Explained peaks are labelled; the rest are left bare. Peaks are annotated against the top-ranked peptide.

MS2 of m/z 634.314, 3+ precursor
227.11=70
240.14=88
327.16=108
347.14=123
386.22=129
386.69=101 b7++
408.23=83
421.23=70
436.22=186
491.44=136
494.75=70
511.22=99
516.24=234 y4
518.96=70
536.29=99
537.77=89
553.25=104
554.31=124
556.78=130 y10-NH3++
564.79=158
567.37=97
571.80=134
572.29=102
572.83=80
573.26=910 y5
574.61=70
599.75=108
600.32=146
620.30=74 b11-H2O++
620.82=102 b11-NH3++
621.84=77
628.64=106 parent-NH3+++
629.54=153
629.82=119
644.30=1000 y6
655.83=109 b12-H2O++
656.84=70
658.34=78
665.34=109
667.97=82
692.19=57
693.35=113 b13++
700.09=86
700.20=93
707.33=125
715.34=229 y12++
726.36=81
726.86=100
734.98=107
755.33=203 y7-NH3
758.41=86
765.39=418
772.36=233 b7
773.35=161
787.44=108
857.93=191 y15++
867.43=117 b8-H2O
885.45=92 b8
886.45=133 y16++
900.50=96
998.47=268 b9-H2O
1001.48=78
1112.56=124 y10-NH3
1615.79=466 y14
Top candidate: EGVSVYHLMLQAGPEDR [very strong]
Mods: none; Calculated mass: 1899.9149 Da; Explained intensity: 51%; Organism: Chlamydomonas reinhardtii; Neutral mass: 1899.920 Da; Order not fixed by the main ion series: S4-V5, Y6-H7, M9-Q11, P14-R17

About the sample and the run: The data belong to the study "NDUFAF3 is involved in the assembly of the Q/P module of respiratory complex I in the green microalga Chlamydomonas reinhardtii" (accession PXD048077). The sample is from Chlamydomonas reinhardtii. Sample details: material: purified mitochondria; extract: immunoprecipitation eluate. Digestion enzyme: trypsin. Analysis was carried out on Q Exactive.